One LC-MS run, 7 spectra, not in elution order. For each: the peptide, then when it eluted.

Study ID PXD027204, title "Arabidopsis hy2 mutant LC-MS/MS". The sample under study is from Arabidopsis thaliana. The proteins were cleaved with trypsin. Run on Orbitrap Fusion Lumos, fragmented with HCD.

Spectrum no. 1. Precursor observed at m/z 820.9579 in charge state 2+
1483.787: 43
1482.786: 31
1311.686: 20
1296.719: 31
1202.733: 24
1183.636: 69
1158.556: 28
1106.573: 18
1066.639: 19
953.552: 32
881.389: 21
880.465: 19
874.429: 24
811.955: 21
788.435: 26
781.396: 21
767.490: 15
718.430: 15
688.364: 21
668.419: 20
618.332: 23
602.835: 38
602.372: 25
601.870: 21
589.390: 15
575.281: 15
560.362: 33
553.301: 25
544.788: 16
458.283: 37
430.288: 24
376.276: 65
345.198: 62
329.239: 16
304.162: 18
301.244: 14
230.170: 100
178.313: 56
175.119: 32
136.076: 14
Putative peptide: [TMT6plex]-DLPLVGEIPSSER
Confidence: 0.99
Peak identities:
- 175.12: y1
- 230.17: cleaved tag
- 304.16: y2
- 345.20: b1
- 430.29: a2
- 458.28: b2
- 575.28: y5
- 668.42: b4
- 688.36: y6
- 767.49: b5
- 811.96: p-H2O++
- 874.43: y8
- 953.55: b7
- 1066.64: b8
- 1183.64: y11
- 1296.72: y12
tR = 79.9 min

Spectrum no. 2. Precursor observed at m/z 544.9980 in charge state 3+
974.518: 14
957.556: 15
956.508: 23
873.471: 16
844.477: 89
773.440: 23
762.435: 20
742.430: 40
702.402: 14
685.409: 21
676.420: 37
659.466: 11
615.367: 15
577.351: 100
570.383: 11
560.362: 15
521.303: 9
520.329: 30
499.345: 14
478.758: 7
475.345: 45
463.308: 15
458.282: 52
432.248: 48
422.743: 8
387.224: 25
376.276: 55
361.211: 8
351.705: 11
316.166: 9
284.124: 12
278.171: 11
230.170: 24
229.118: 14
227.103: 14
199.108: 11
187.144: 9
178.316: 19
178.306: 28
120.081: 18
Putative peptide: [TMT6plex]-GVLADGMTIAVK[TMT6plex]
Confidence: 0.99
Peak identities:
- 230.17: cleaved tag
- 376.28: y1
- 475.35: y2
- 499.35: b3
- 570.38: b4
- 615.37: y10-H2O++
- 659.47: y4
- 685.41: b5
- 742.43: b6
- 873.47: b7
- 956.51: b8-H2O
- 974.52: b8
tR = 82.2 min

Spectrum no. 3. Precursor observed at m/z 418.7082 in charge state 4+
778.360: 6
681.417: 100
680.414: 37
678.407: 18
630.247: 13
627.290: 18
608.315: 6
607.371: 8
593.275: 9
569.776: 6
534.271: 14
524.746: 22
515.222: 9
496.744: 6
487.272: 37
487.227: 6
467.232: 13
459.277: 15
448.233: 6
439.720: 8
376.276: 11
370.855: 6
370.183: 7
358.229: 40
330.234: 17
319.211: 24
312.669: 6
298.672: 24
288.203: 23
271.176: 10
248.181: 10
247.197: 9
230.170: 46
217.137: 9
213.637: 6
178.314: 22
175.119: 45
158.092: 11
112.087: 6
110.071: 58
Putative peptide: [TMT6plex]-QEHDRNEDMIR
Confidence: 0.99
Peak identities:
- 110.07: immonium H
- 112.09: immonium R-NH3
- 158.09: y1-NH3
- 175.12: y1
- 230.17: cleaved tag
- 271.18: y2-NH3
- 288.20: y2
- 312.67: b3++
- 330.23: a1
- 358.23: b1
- 370.18: b4++
- 439.72: b5-NH3++
- 448.23: b5++
- 459.28: a2
- 467.23: y7++
- 487.27: b2
- 496.74: b6-NH3++
- 515.22: int. DRNE
- 524.75: y8++
- 534.27: y4
- 569.78: b7++
- 593.28: y9++
- 627.29: b8++
tR = 12.6 min

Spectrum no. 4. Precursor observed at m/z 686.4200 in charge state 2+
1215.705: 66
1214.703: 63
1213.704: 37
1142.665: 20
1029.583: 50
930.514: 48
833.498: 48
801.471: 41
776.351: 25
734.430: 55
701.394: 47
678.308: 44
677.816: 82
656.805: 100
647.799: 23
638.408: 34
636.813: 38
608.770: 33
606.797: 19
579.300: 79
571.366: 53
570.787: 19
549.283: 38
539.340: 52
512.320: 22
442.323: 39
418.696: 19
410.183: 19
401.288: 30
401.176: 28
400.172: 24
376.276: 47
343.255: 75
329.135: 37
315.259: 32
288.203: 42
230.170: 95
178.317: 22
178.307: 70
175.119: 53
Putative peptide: [TMT6plex]-LVEYVYK[TMT6plex]
Confidence: 0.99
Peak identities:
- 230.17: cleaved tag
- 315.26: a1
- 343.26: b1
- 376.28: y1
- 442.32: b2
- 539.34: y2
- 571.37: b3
- 638.41: y3
- 734.43: b4
- 801.47: y4
- 833.50: b5
- 930.51: y5
- 1029.58: y6
tR = 74.8 min

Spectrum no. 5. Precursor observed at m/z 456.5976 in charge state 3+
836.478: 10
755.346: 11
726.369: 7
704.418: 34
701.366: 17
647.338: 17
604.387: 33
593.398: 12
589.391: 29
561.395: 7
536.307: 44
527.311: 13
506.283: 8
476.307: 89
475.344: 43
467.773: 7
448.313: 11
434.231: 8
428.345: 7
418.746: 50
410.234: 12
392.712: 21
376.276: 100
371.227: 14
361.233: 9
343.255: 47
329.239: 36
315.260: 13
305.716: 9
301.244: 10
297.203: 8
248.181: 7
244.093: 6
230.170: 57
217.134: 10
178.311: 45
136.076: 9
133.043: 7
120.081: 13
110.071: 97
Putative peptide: [TMT6plex]-VFIDQC[Carbamidomethyl]K[TMT6plex]
Confidence: 0.99
Peak identities:
- 120.08: immonium F
- 133.04: immonium C(cam)
- 230.17: cleaved tag
- 301.24: a1
- 329.24: b1
- 376.28: y1
- 448.31: a2
- 476.31: b2
- 536.31: y2
- 561.40: a3
- 589.39: b3
- 647.34: y3-NH3
- 704.42: b4
tR = 56.1 min

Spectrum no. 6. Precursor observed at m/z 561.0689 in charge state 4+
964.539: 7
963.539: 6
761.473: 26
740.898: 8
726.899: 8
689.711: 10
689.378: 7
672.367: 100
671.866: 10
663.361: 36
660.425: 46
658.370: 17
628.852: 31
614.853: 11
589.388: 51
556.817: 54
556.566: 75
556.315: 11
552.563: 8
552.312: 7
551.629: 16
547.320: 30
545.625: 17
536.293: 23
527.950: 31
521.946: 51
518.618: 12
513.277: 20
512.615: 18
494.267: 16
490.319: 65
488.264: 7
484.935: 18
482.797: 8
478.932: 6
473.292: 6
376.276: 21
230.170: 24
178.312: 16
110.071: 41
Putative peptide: [TMT6plex]-FK[TMT6plex]TEEYSHTAVNK[TMT6plex]
Confidence: 0.99
Peak identities:
- 110.07: immonium H
- 230.17: cleaved tag
- 376.28: y1
- 473.29: y2-NH3
- 482.80: b4++
- 490.32: y2
- 494.27: b8+++
- 527.95: b9+++
- 547.32: b5++
- 551.63: b10+++
- 556.57: p-H2O++++
- 556.82: p-NH3++++
- 589.39: y3
- 628.85: b6++
- 660.43: y4
- 663.36: b7-H2O++
- 672.37: b7++
- 740.90: b8++
- 761.47: y5
tR = 44.7 min

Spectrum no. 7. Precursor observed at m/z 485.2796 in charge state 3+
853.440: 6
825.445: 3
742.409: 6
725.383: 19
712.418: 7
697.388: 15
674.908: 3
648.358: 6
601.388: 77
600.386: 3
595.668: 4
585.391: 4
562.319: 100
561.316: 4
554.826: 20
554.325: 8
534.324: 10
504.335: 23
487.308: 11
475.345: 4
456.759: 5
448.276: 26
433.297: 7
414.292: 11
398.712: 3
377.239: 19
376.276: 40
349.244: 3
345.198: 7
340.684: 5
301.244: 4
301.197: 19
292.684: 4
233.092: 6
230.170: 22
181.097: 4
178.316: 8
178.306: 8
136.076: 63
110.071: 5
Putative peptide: [TMT6plex]-FANYQPQK[TMT6plex]
Confidence: 0.99
Peak identities:
- 136.08: immonium Y
- 230.17: cleaved tag
- 292.68: y3-NH3++
- 301.20: y3++
- 349.24: a1
- 376.28: y1
- 377.24: b1
- 448.28: b2
- 487.31: y2-NH3
- 504.34: y2
- 534.32: a3
- 562.32: b3
- 601.39: y3
- 697.39: a4
- 712.42: y4-NH3
- 725.38: b4
- 825.45: a5
- 853.44: b5
tR = 50.2 min